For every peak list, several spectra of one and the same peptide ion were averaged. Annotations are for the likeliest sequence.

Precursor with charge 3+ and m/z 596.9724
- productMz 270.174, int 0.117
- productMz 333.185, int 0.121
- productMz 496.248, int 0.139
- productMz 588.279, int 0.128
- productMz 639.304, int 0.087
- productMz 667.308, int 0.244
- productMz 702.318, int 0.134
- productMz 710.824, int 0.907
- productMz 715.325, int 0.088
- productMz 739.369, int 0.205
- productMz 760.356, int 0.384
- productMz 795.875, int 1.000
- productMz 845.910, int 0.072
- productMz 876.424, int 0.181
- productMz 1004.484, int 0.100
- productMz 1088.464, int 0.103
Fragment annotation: 333.185 -> y2 +WK, 496.248 -> y3 +Y, 739.369 -> y6 +GSV, 876.424 -> y7 +H, 1004.484 -> y8 +Q, 667.308 -> y12++, 710.824 -> y13++ +S, 760.356 -> y14++ +V, 795.875 -> y15++ +A, 270.174 -> b3 +VVA
Match: VVAVSGSGQQHGSVYWK [very strong, 99%]
Mods: none; Molecular formula: C80H121N23O24; Calculated mass: 1787.8955 Da; Intensity explained: 85%; Bonds covered: 9 of 16; Order not shown by the fragments: G6-Q9, G12-V14, W16-K17

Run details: The sample material stems from Zea mays. Method used for fragmentation: CID.